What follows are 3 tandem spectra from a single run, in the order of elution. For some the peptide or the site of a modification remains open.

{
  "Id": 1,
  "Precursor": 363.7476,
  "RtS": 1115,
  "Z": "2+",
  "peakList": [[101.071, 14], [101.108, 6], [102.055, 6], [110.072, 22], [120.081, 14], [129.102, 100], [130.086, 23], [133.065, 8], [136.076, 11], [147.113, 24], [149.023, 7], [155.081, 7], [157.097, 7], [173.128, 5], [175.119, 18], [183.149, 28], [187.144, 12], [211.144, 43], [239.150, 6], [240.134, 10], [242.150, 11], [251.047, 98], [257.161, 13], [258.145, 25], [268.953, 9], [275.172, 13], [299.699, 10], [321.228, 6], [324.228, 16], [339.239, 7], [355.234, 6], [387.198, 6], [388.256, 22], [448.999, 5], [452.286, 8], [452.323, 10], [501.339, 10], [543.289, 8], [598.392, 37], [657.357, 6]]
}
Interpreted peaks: 101.108: imm(K), 129.102: y(1)-H2O, 130.086: y(1)-NH3, 147.113: y(1), 183.149: a(2), 211.144: b(2), 242.150: internal LGA, 257.161: y(3)-H2O, 258.145: y(3)-NH3, 275.172: y(3), 321.228: b(3)-H2O, 339.239: b(3), 355.234: precursor-NH3^2, 388.256: y(4), 452.323: b(4)
Potential peptides:
  [+26.0157]-ALKLGAK | probable, 85%

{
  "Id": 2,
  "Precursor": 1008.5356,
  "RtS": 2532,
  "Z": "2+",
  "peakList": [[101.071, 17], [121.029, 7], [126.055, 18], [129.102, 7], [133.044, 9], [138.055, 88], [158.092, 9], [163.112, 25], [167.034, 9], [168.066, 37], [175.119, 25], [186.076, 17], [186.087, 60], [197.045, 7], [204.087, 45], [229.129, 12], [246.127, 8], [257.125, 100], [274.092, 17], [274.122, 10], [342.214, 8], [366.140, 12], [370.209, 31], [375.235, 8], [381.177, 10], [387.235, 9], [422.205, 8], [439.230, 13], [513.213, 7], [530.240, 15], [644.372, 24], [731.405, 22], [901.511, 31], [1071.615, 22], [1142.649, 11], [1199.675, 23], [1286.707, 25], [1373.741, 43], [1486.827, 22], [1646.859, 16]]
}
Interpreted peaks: 101.071: a(1), 133.044: imm(C(cam)), 158.092: a(2), 175.119: y(1), 186.087: b(2), 229.129: a(3), 246.127: internal LC[+57.0215]-CO, 257.125: b(3), 274.122: internal LC[+57.0215], 342.214: a(4), 370.209: b(4), 375.235: y(3), 530.240: b(5), 644.372: y(6), 731.405: y(7), 901.511: y(9), 1071.615: y(11), 1142.649: y(12), 1199.675: y(13), 1286.707: y(14), 1373.741: y(15), 1486.827: y(16), 1646.859: y(17)
Potential peptides:
  [+57.0215]-AGALC[+57.0215]LSSGAGLGLSPTASLR | likely, 70%

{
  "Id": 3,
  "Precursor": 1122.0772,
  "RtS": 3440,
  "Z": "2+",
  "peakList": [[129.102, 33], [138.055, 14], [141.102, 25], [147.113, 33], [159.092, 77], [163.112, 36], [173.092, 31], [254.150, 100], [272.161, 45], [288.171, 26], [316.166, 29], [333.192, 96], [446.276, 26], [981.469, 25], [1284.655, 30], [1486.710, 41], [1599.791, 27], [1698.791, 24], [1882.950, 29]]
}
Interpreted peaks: 129.102: y(1)-H2O, 147.113: y(1), 159.092: imm(W), 173.092: b(2), 254.150: b(3)-H2O, 272.161: b(3), 316.166: y(2)-NH3, 333.192: y(2), 446.276: y(3), 1284.655: y(11), 1486.710: y(13), 1599.791: y(14), 1698.791: b(16)
Potential peptides:
  ATVVC[+57.0215]LISDFSPSGLEVIWK + a sodium ion in place of a proton (+21.982 Da) (site open) | possible, 40%

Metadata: The origin of the sample is Equus caballus. Sample details: material: synovial fluid; extract: native (no depletion). Digestion was done with trypsin. Instrument of acquisition: Q Exactive.